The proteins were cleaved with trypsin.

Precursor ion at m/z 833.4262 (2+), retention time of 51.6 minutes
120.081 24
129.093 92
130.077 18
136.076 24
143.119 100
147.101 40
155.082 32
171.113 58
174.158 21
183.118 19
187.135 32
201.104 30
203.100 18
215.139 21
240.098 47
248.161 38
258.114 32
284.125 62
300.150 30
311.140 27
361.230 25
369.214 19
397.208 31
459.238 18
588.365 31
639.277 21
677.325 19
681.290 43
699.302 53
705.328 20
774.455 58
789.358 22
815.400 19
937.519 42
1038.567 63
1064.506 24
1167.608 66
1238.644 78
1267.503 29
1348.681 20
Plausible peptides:
* AVEQAETYWNLITK (confidence 99%)
PTMs: none; Calculated mass: 1664.8410 Da; Mass error: -1.9 ppm; Explained intensity: 41%; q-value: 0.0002; Observed mass: 1664.838 Da; Order not fixed by the main ion series: A1-V2, E3-Q4, N10-I12, T13-K14
Labelled peaks: 143.119 a2 | 1238.644 y10 | 1167.608 y9 | 1038.567 y8 | 774.455 y6 | 171.113 b2 | 937.519 y7 | 248.161 y2 | 588.365 y5 | 136.076 imm(Y) | 215.139 int. IT | 1348.681 y11-H2O